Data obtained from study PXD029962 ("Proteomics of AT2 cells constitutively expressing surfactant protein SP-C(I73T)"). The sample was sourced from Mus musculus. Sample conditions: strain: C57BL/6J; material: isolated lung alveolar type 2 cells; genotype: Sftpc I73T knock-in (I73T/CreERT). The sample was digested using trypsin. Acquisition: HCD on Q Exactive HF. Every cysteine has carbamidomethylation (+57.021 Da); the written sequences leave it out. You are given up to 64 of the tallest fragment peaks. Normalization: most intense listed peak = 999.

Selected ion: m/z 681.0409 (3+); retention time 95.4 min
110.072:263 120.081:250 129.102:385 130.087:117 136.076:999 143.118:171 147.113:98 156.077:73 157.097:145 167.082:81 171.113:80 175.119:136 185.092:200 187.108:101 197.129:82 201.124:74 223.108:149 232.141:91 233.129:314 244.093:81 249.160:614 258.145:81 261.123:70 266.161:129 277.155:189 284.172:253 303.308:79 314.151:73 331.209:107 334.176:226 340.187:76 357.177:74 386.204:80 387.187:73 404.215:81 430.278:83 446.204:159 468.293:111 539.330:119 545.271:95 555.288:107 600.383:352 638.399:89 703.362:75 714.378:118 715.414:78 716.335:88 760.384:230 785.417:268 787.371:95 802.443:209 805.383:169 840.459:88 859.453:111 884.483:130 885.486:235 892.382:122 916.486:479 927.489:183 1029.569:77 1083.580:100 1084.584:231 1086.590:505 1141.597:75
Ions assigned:
129.102 y1-H2O
130.087 y1-NH3
147.113 y1
244.093 internal GGE
258.145 y2-H2O
357.177 internal GGEI
386.204 y3-H2O
387.187 y3-NH3
404.215 y3
703.362 y6
714.378 b6
760.384 y7
785.417 b7
859.453 y8
884.483 b8
1083.580 b11
Candidate sequences:
#1 RLSVEEAVAAGVVGGEIQEK: near certain, 99%
PTMs: none; Formula: C87H149N25O31; Calculated mass: 2040.0851 Da; Bonds covered: 9 of 19; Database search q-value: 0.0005; Precursor neutral mass: 2040.101 Da
Apparently also in the isolation window: YLGINSDGLVVGR (2+, m/z 681.88): y1 175.119, y2 232.141, b2 277.155, y3 331.209, b3 334.176, y4 430.278, y6 600.383, y7 715.414, y8 802.443, y9 916.486, y10 1029.569, y11 1086.590